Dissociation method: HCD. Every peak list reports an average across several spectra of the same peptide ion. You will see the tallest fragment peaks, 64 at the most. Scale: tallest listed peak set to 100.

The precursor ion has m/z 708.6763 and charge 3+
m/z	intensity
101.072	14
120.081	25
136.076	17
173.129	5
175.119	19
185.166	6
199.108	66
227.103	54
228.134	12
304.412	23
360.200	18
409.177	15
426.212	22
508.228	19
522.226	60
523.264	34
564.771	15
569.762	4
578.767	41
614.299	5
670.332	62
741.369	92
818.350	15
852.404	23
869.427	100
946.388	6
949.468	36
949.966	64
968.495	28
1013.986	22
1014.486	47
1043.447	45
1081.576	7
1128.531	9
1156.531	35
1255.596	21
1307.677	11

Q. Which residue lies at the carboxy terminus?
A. Arginine (R)

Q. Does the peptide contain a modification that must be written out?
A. None.

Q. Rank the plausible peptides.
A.
1) PEGFDRDPELVQAFYNAR | very strong, 99%

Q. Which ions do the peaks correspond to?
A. {"869.427": "y7", "741.369": "y6", "199.108": "a2", "949.966": "y16^2 iso1", "670.332": "y5", "522.226": "b9^2", "227.103": "b2", "1014.486": "y17^2 iso1", "1043.447": "b9", "578.767": "b10^2", "949.468": "y16^2", "1156.531": "b10", "523.264": "y4", "968.495": "y8", "120.081": "imm(F)", "852.404": "y7-NH3", "1013.986": "y17^2", "1255.596": "b11", "175.119": "y1", "360.200": "y3", "136.076": "imm(Y)", "409.177": "b7^2", "101.072": "imm(Q)", "228.134": "internal VQ", "1307.677": "y11", "1128.531": "a10", "1081.576": "y9", "614.299": "y15^3", "569.762": "b10-H2O^2"}